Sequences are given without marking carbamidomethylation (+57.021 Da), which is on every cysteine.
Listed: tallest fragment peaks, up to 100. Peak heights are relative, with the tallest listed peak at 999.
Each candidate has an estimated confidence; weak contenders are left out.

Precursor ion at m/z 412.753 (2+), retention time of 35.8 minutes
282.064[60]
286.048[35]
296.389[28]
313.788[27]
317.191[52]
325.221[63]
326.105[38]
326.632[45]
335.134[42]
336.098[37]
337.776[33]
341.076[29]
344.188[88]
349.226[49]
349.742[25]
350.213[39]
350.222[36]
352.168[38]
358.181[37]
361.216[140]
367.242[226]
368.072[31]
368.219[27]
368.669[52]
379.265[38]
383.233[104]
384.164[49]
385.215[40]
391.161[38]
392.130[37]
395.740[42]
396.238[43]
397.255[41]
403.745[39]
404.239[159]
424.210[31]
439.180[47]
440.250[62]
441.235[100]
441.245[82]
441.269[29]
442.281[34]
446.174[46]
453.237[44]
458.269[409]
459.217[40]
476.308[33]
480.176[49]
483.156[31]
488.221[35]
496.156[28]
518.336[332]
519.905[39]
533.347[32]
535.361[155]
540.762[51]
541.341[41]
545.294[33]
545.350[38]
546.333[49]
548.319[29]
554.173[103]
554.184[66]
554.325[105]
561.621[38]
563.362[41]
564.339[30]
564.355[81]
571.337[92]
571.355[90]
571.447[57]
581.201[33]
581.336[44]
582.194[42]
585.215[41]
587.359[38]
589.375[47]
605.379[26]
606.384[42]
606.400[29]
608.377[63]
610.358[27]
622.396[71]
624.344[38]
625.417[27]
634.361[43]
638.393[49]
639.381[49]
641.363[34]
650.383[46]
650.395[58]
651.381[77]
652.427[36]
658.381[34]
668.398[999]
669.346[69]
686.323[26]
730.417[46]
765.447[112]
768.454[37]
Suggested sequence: RPLPVSR, 0.99
Theoretical neutral mass: 823.5028 Da | Share of listed intensity explained: 40% | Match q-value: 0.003 | Measured neutral mass: 823.491 Da
Annotated peaks: {"y3": 361.216, "y4": 458.269, "y5": 571.355, "y6": 668.398, "b3": 367.242, "b5": 563.362, "b6": 650.395, "y3-NH3": 344.188, "y4-NH3": 441.245, "y5-NH3": 554.325, "y6-NH3": 651.381, "b3-NH3": 350.213, "b5-H2O": 545.350, "b5-NH3": 546.333, "b6-NH3++": 317.191, "a6": 622.396, "precursor-NH3++": 404.239}

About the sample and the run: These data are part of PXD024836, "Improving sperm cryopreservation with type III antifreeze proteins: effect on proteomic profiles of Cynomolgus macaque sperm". Conditions of this sample: organism: Macaca fascicularis; material: sperm. Digestion: trypsin. The spectra were recorded on timsTOF Pro.